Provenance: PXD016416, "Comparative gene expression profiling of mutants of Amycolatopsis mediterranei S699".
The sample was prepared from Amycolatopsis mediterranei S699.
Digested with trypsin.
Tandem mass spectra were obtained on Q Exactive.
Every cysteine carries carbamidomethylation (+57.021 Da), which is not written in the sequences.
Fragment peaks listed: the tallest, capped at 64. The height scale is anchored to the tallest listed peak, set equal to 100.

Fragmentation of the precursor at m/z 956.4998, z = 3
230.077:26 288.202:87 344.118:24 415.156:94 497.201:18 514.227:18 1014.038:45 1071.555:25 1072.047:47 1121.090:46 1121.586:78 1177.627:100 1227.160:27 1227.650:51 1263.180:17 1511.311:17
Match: DNNAVIVDSLTDLVATQVDRPVEDLR - 0.90
Formula: C121H203N35O45
Calculated monoisotopic mass: 2866.4672 Da
Intensity explained: 82%
Bonds covered: 8 of 25
Organism: Amycolatopsis mediterranei
Peaks accounted for: b2 230.08 | y2 288.20 | b3 344.12 | b4 415.16 | b5-NH3 497.20 | b5 514.23 | y18(2+) 1014.04 | y19(2+) 1071.56 | y20(2+) 1121.09 | y20(2+) iso1 1121.59 | y21(2+) 1177.63 | y22(2+) 1227.16